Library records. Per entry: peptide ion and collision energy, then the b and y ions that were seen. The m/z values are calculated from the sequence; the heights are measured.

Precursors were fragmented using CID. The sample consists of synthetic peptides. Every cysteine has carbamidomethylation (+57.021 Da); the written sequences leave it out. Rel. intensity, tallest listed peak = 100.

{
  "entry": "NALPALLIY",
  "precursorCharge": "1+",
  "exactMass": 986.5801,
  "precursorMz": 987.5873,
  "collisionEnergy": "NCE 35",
  "peak_list": [[299.17, 1.0, "b(3)"], [467.26, 2.0, "b(5)"], [580.35, 16.0, "b(6)"], [689.42, 48.0, "y(6)"], [693.43, 58.0, "b(7)"], [802.51, 9.0, "y(7)"], [806.51, 100.0, "b(8)"]]
}

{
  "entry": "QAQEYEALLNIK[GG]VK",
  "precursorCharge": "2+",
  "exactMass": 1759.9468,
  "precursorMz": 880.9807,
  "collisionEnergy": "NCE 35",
  "peak_list": [[328.16, 3.0, "b(3)"], [457.20, 4.0, "b(4)"], [488.32, 41.0, "y(3)"], [601.40, 24.0, "y(4)"], [620.27, 5.0, "b(5)"], [652.88, 3.0, "y(10) 2+"], [715.45, 100.0, "y(5)"], [717.40, 5.0, "y(11) 2+"], [749.31, 9.0, "b(6)"], [758.39, 1.0, "b(12) 2+"], [781.43, 14.0, "y(12) 2+"], [807.93, 3.0, "b(13) 2+"], [816.95, 8.0, "y(13) 2+"], [820.35, 10.0, "b(7)"], [828.53, 87.0, "y(6)"], [933.43, 17.0, "b(8)"], [941.61, 48.0, "y(7)"], [1012.65, 54.0, "y(8)"], [1046.52, 18.0, "b(9)"], [1141.69, 42.0, "y(9)"], [1160.56, 7.0, "b(10)"], [1273.64, 11.0, "b(11)"], [1304.76, 26.0, "y(10)"], [1433.80, 10.0, "y(11)"], [1515.78, 5.0, "b(12)"], [1561.86, 4.0, "y(12)"], [1614.85, 5.0, "b(13)"]]
}

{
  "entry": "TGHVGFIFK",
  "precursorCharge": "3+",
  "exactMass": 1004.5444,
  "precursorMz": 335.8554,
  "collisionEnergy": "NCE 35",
  "peak_list": [[147.11, 12.0, "y(1)"], [198.11, 2.0, "b(4) 2+"], [204.14, 17.0, "y(3) 2+"], [226.62, 12.0, "b(5) 2+"], [277.67, 29.0, "y(4) 2+"], [294.18, 52.0, "y(2)"], [296.14, 13.0, "b(3)"], [300.15, 7.0, "b(6) 2+"], [306.18, 4.0, "y(5) 2+"], [355.72, 11.0, "y(6) 2+"], [356.69, 6.0, "b(7) 2+"], [395.20, 3.0, "b(4)"], [407.27, 40.0, "y(3)"], [424.24, 5.0, "y(7) 2+"], [430.23, 7.0, "b(8) 2+"], [452.76, 100.0, "y(8) 2+"], [554.33, 12.0, "y(4)"], [599.29, 17.0, "b(6)"], [611.36, 9.0, "y(5)"], [710.42, 2.0, "y(6)"], [712.38, 4.0, "b(7)"]]
}

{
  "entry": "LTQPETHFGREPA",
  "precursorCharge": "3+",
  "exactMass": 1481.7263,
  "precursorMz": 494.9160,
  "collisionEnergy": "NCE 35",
  "peak_list": [[187.11, 9.0, "y(2)"], [215.14, 14.0, "b(2)"], [338.67, 1.0, "y(6) 2+"], [343.20, 3.0, "b(3)"], [407.20, 2.0, "y(7) 2+"], [457.73, 20.0, "y(8) 2+"], [477.74, 1.0, "b(8) 2+"], [522.25, 3.0, "y(9) 2+"], [529.27, 3.0, "y(5)"], [569.29, 2.0, "b(5)"], [570.78, 100.0, "y(10) 2+"], [634.80, 49.0, "y(11) 2+"], [676.34, 6.0, "y(6)"], [685.33, 21.0, "y(12) 2+"]]
}

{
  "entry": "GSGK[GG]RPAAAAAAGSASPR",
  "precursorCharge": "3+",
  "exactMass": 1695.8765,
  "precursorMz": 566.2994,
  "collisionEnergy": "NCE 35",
  "peak_list": [[272.17, 6.0, "y(2)"], [359.20, 21.0, "y(3)"], [384.71, 1.0, "b(7) 2+"], [420.23, 7.0, "b(8) 2+"], [429.73, 1.0, "y(10) 2+"], [430.24, 17.0, "y(4)"], [444.22, 1.0, "b(4)"], [455.75, 18.0, "b(9) 2+"], [491.26, 64.0, "b(10) 2+"], [500.76, 2.0, "y(12) 2+"], [517.27, 29.0, "y(5)"], [526.78, 100.0, "b(11) 2+"], [549.29, 6.0, "y(13) 2+"], [574.29, 78.0, "y(6)"], [590.81, 28.0, "b(13) 2+"], [600.32, 6.0, "b(5)"], [627.34, 8.0, "y(14) 2+"], [634.33, 20.0, "b(14) 2+"], [645.33, 38.0, "y(7)"], [669.85, 20.0, "b(15) 2+"], [713.36, 12.0, "b(16) 2+"], [716.37, 20.0, "y(8)"], [768.41, 4.0, "b(7)"], [776.92, 2.0, "y(16) 2+"], [787.41, 7.0, "y(9)"], [839.45, 6.0, "b(8)"], [858.44, 2.0, "y(10)"], [910.49, 4.0, "b(9)"], [981.52, 3.0, "b(10)"]]
}

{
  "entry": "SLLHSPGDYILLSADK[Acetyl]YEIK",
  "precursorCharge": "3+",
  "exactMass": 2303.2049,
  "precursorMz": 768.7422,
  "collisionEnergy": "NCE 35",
  "peak_list": [[260.20, 9.0, "y(2)"], [318.18, 2.0, "b(6) 2+"], [389.24, 12.0, "y(3)"], [451.27, 3.0, "b(4)"], [454.74, 1.0, "y(7) 2+"], [485.74, 6.0, "b(9) 2+"], [498.26, 5.0, "y(8) 2+"], [538.30, 2.0, "b(5)"], [542.28, 20.0, "b(10) 2+"], [552.30, 24.0, "y(4)"], [554.80, 10.0, "y(9) 2+"], [598.82, 72.0, "b(11) 2+"], [611.34, 13.0, "y(10) 2+"], [635.35, 1.0, "b(6)"], [655.36, 64.0, "b(12) 2+"], [667.88, 6.0, "y(11) 2+"], [692.37, 3.0, "b(7)"], [698.88, 25.0, "b(13) 2+"], [722.41, 17.0, "y(5)"], [734.40, 21.0, "b(14) 2+"], [749.41, 6.0, "y(12) 2+"], [791.91, 3.0, "b(15) 2+"], [807.40, 4.0, "b(8)"], [837.44, 70.0, "y(6)"], [876.96, 31.0, "b(16) 2+"], [883.96, 3.0, "y(15) 2+"], [908.47, 52.0, "y(7)"], [927.48, 4.0, "y(16) 2+"], [958.49, 46.0, "b(17) 2+"], [970.46, 11.0, "b(9)"], [995.50, 67.0, "y(8)"], [996.01, 32.0, "y(17) 2+"], [1023.01, 70.0, "b(18) 2+"], [1052.55, 3.0, "y(18) 2+"], [1079.56, 100.0, "b(19) 2+"], [1083.55, 22.0, "b(10)"], [1108.59, 22.0, "y(9)"], [1109.09, 12.0, "y(19) 2+"], [1196.63, 19.0, "b(11)"], [1221.67, 7.0, "y(10)"], [1309.72, 5.0, "b(12)"]]
}

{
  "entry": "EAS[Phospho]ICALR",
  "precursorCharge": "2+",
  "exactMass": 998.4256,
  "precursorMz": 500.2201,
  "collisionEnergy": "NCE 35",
  "peak_list": [[175.12, 28.0, "y(1)"], [201.09, 7.0, "b(2)"], [260.14, 2.0, "y(4) 2+"], [288.20, 40.0, "y(2)"], [359.24, 45.0, "y(3)"], [368.09, 2.0, "b(3)"], [400.18, 9.0, "y(6) 2+"], [435.70, 6.0, "y(7) 2+"], [481.17, 4.0, "b(4)"], [519.27, 100.0, "y(4)"], [632.35, 6.0, "y(5)"], [799.35, 7.0, "y(6)"], [825.32, 2.0, "b(7)"]]
}

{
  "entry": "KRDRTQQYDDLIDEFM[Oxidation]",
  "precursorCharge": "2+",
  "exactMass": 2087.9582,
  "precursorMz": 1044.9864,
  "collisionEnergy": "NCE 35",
  "peak_list": [[313.12, 1.0, "y(2)"], [400.23, 3.0, "b(3)"], [557.19, 2.0, "y(4)"], [596.30, 11.0, "b(9) 2+"], [653.81, 15.0, "b(10) 2+"], [710.35, 2.0, "b(11) 2+"], [766.89, 3.0, "b(12) 2+"], [783.36, 6.0, "y(6)"], [785.44, 1.0, "b(6)"], [824.41, 100.0, "b(13) 2+"], [888.93, 12.0, "b(14) 2+"], [898.39, 5.0, "y(7)"], [913.50, 1.0, "b(7)"], [962.46, 13.0, "b(15) 2+"], [980.94, 8.0, "y(15) 2+"], [1013.41, 93.0, "y(8)"]]
}

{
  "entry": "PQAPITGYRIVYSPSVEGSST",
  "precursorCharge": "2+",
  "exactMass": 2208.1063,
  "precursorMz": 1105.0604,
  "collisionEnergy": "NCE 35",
  "peak_list": [[480.19, 6.0, "y(5)"], [507.29, 4.0, "b(5)"], [579.26, 3.0, "y(6)"], [608.34, 8.0, "b(6)"], [665.36, 1.0, "b(7)"], [666.29, 2.0, "y(7)"], [680.37, 2.0, "b(12) 2+"], [691.35, 1.0, "y(13) 2+"], [763.35, 59.0, "y(8)"], [772.88, 1.0, "y(14) 2+"], [801.39, 3.0, "y(15) 2+"], [815.93, 5.0, "b(15) 2+"], [828.43, 5.0, "b(8)"], [850.38, 47.0, "y(9)"], [851.92, 16.0, "y(16) 2+"], [865.47, 5.0, "b(16) 2+"], [908.46, 2.0, "y(17) 2+"], [929.99, 36.0, "b(17) 2+"], [956.99, 8.0, "y(18) 2+"], [958.50, 14.0, "b(18) 2+"], [984.53, 16.0, "b(9)"], [992.50, 20.0, "y(19) 2+"], [1002.02, 18.0, "b(19) 2+"], [1013.44, 23.0, "y(10)"], [1045.53, 21.0, "b(20) 2+"], [1056.53, 5.0, "y(20) 2+"], [1097.61, 2.0, "b(10)"], [1196.68, 70.0, "b(11)"], [1225.59, 4.0, "y(12)"], [1359.74, 100.0, "b(12)"], [1381.70, 11.0, "y(13)"], [1446.77, 75.0, "b(13)"], [1543.83, 1.0, "b(14)"], [1544.76, 6.0, "y(14)"], [1601.78, 17.0, "y(15)"], [1630.86, 6.0, "b(15)"], [1702.83, 16.0, "y(16)"], [1729.93, 22.0, "b(16)"], [1815.91, 1.0, "y(17)"], [1858.97, 2.0, "b(17)"], [1912.97, 33.0, "y(18)"], [1984.00, 11.0, "y(19)"]]
}

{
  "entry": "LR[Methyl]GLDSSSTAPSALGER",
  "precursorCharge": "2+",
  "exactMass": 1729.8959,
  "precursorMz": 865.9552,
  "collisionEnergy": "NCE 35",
  "peak_list": [[284.21, 2.0, "b(2)"], [341.23, 1.0, "b(3)"], [361.18, 2.0, "y(3)"], [454.31, 2.0, "b(4)"], [474.27, 2.0, "y(4)"], [501.76, 3.0, "b(10) 2+"], [545.30, 2.0, "y(5)"], [550.29, 3.0, "b(11) 2+"], [569.34, 77.0, "b(5)"], [632.34, 1.0, "y(6)"], [639.30, 3.0, "y(13) 2+"], [656.37, 2.0, "b(6)"], [685.87, 48.0, "b(14) 2+"], [695.84, 2.0, "y(14) 2+"], [714.38, 1.0, "b(15) 2+"], [724.35, 1.0, "y(15) 2+"], [729.39, 18.0, "y(7)"], [743.40, 2.0, "b(7)"], [778.90, 1.0, "b(16) 2+"], [800.43, 14.0, "y(8)"], [809.41, 3.0, "y(16) 2+"], [830.44, 6.0, "b(8)"], [901.47, 5.0, "y(9)"], [931.48, 2.0, "b(9)"], [988.51, 5.0, "y(10)"], [1002.52, 13.0, "b(10)"], [1075.54, 5.0, "y(11)"], [1162.57, 100.0, "y(12)"], [1186.61, 1.0, "b(12)"], [1257.64, 5.0, "b(13)"], [1277.60, 4.0, "y(13)"], [1370.73, 4.0, "b(14)"], [1390.68, 1.0, "y(14)"], [1427.75, 2.0, "b(15)"], [1447.70, 13.0, "y(15)"], [1556.79, 9.0, "b(16)"]]
}

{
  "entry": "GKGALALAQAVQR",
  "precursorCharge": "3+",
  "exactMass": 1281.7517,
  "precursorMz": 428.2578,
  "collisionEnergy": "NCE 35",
  "peak_list": [[157.59, 1.0, "b(4) 2+"], [175.12, 14.0, "y(1)"], [186.12, 8.0, "b(2)"], [201.63, 5.0, "y(3) 2+"], [214.14, 2.0, "b(5) 2+"], [237.15, 7.0, "y(4) 2+"], [243.15, 6.0, "b(3)"], [301.17, 27.0, "y(5) 2+"], [303.18, 36.0, "y(2)"], [306.20, 20.0, "b(7) 2+"], [314.18, 13.0, "b(4)"], [336.69, 43.0, "y(6) 2+"], [341.72, 58.0, "b(8) 2+"], [393.24, 23.0, "y(7) 2+"], [402.25, 100.0, "y(3)"], [405.75, 91.0, "b(9) 2+"], [441.26, 58.0, "b(10) 2+"], [473.28, 85.0, "y(4)"], [485.30, 4.0, "y(9) 2+"], [490.80, 29.0, "b(11) 2+"], [498.30, 42.0, "b(6)"], [520.81, 62.0, "y(10) 2+"], [549.32, 5.0, "y(11) 2+"], [554.83, 52.0, "b(12) 2+"], [601.34, 54.0, "y(5)"], [611.39, 41.0, "b(7)"], [613.37, 6.0, "y(12) 2+"], [672.38, 16.0, "y(6)"], [682.42, 26.0, "b(8)"], [810.48, 10.0, "b(9)"], [881.52, 2.0, "b(10)"]]
}

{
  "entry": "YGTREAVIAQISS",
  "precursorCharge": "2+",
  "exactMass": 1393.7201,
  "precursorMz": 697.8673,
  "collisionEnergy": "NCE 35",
  "peak_list": [[306.17, 7.0, "y(3)"], [339.66, 2.0, "b(6) 2+"], [434.22, 10.0, "y(4)"], [445.74, 3.0, "b(8) 2+"], [478.24, 4.0, "b(4)"], [481.26, 8.0, "b(9) 2+"], [505.26, 21.0, "y(5)"], [537.30, 3.0, "y(10) 2+"], [545.29, 100.0, "b(10) 2+"], [587.82, 22.0, "y(11) 2+"], [601.83, 100.0, "b(11) 2+"], [607.28, 3.0, "b(5)"], [616.34, 1.0, "y(12) 2+"], [618.35, 17.0, "y(6)"], [645.35, 74.0, "b(12) 2+"], [678.32, 8.0, "b(6)"], [717.41, 3.0, "y(7)"], [777.39, 38.0, "b(7)"], [890.47, 80.0, "b(8)"], [917.49, 1.0, "y(9)"], [961.51, 34.0, "b(9)"], [1089.57, 44.0, "b(10)"], [1202.65, 8.0, "b(11)"]]
}